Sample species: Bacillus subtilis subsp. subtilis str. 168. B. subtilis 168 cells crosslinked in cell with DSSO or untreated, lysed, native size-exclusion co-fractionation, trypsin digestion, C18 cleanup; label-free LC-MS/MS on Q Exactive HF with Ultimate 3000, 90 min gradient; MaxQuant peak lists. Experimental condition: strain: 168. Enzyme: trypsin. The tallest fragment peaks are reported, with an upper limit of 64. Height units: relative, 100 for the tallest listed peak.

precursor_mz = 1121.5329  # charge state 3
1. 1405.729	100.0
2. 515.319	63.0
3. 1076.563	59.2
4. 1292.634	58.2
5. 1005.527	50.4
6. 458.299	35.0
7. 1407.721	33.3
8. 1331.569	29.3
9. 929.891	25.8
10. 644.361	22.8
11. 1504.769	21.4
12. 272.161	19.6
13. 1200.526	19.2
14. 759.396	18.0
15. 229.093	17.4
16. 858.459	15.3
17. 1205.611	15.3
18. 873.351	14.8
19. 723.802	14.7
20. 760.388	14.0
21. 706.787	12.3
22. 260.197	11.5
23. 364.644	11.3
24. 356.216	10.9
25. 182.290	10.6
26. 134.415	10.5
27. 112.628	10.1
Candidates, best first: {"SAIANAEHNYEMDANNLVISQ[Deamidated]AFVDEGPTLK": "98%"}
Modifications: deamidation on Q21
Elemental formula: C145H224N38O52S
Calculated monoisotopic mass: 3361.5773 Da
Bonds covered: 15 of 30
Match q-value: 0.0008
Source protein: Large ribosomal subunit protein uL22 (rplV, P42060)
Organism: Bacillus subtilis
Precursor neutral mass: 3361.577 Da
Marked peaks:
229.093 int NN
260.197 y(2)
272.161 b(3)
458.299 y(4)
515.319 y(5)
644.361 y(6)
723.802 b(13)^2+
759.396 y(7)
858.459 y(8)
1005.527 y(9)
1076.563 y(10)
1200.526 b(11)
1205.611 y(11)
1292.634 y(12)
1331.569 b(12)
1405.729 y(13)